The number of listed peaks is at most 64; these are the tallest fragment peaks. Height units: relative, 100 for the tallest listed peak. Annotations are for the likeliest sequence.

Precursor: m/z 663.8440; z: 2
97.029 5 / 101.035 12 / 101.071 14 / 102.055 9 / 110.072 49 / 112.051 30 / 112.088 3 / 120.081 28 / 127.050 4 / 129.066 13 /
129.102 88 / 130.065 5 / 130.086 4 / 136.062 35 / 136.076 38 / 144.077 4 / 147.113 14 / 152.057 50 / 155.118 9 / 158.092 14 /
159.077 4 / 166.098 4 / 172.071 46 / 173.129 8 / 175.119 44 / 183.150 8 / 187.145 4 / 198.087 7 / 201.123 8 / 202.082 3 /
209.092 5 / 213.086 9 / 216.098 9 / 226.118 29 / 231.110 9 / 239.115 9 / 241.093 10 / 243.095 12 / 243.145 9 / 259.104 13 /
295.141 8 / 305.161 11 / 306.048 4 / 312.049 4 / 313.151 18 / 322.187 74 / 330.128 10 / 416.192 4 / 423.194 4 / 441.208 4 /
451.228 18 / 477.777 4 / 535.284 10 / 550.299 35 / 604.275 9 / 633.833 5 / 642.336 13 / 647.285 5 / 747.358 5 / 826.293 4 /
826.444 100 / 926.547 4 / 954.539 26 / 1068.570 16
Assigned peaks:
- y6, 826.44
- y2, 322.19
- b2, 172.07
- y1, 175.12
- immonium Y, 136.08
- y4, 550.30
- immonium F, 120.08
- y7, 954.54
- y3, 451.23
- y8, 1068.57
- y1-NH3, 158.09
- b3, 259.10
- b1, 101.04
- y2-NH3, 305.16
- b3-H2O, 241.09
- internal NK, 243.15
- immonium E, 102.06
- a3, 231.11
- b6-NH3, 647.29
- a2, 144.08
- internal AS, 159.08
- y7(2+), 477.78
- internal SN, 202.08
- immonium R-NH3, 112.09
Suggested sequence: [+43.0058]-GASNKYLVEFR (prob. 99%)
Modifications: carbamylation on the N-terminus
Chemical formula: C59H91N17O18
Cleavages seen: 9 of 10
From protein: Proteasomal ubiquitin receptor ADRM1 (ADRM1, Q16186)
Position in protein: 17-27
Order not fixed by the main ion series: Y6-L7

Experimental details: The sample was prepared from Homo sapiens. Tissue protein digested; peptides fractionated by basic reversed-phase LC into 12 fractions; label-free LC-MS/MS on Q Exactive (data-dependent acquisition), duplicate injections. Sample details: material: lung tissue; clinical group: lung squamous cell carcinoma tumor; method: label-free LC-MS/MS, Q Exactive, basic reversed-phase fractionation; fraction: bRPLC fraction 05. The sample was digested using trypsin. Method used for fragmentation: HCD.